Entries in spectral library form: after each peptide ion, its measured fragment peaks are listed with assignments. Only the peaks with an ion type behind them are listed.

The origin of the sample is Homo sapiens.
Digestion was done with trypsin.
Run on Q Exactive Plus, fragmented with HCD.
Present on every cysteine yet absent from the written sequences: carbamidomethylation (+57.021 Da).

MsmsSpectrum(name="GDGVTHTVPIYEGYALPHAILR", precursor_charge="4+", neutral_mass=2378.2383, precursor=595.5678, mz=[110.0717,136.0757,175.1191,183.1492,193.0968,211.1439,221.0913,292.1288,305.1946,350.1352,353.7214,423.7085,432.7145,472.3239,555.8250,609.3825,668.2988,701.8793,706.4354,749.3563,767.3673,819.5205,890.5553,977.5033,1110.6412], RelativeIntensity=[106,805,103,269,81,126,108,228,116,132,306,95,82,120,151,72,79,92,999,152,190,140,152,141,119], ann=["immonium H","immonium Y","y1","int PI-CO","int GY-CO","int PI","int GY","int GYA","y5^2","int YEG","y6^2","b9-H2O^2","b9^2","y4","y10^2","y5","b7","y12^2","y6","b8-H2O","b8","y7","y8","b10","y10"])
Reliability: 99%

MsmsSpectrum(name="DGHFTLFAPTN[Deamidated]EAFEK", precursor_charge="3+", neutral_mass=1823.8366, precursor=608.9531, mz=[102.0554,110.0715,120.0809,129.1023,147.1124,468.7203,558.2297,623.2991,653.3024,671.3158,738.3257,818.3826,839.3762,936.4281], RelativeIntensity=[276,162,999,600,167,258,123,145,180,239,205,184,193,227], ann=["immonium E","immonium H","immonium F","y1-H2O","y1","y8^2","b5","y5","b6-H2O","b6","y6","b7","y7","y8"])
Reliability: 98%